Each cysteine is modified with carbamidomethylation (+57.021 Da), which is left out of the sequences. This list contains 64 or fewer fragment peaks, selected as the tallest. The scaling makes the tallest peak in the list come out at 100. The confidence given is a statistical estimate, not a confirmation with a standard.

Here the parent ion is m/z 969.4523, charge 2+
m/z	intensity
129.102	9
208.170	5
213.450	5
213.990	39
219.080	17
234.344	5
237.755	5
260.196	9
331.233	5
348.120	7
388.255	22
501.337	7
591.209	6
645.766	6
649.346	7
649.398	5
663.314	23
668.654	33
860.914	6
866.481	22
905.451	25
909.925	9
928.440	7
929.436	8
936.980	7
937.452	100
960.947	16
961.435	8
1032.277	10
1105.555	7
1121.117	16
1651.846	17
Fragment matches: 129.102 = y1-H2O; 219.080 = b2; 260.196 = y2; 331.233 = y3; 348.120 = b3; 388.255 = y4; 501.337 = y5; 591.209 = b5; 645.766 = b11²⁺; 937.452 = p-CH4SO²⁺; 1105.555 = y10
What it could be:
  M(ox)AEQDNKEAQEM(ox)IGALK (99%)
Mods: oxidation on M1 and oxidation on M12; Theoretical neutral mass: 1936.8870 Da; Backbone bonds with an ion: 9 of 16; Protein: Cytospin-A (Specc1l, Q2KN98); Residues: 523-539; Protein's organism: Mus musculus; Order not shown by the fragments: M1-A2, Q4-D5, N6-K7, E8-E11, L16-K17

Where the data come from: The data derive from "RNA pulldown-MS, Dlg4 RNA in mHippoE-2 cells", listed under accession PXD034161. The analysed material came from Mus musculus. Conditions of this sample: strain: mHippoE-2; material: hippocampal cell line lysate; extract: RNA pulldown, streptavidin-agarose, biotin elution. Cleavage enzyme: trypsin. Run on Q Exactive HF.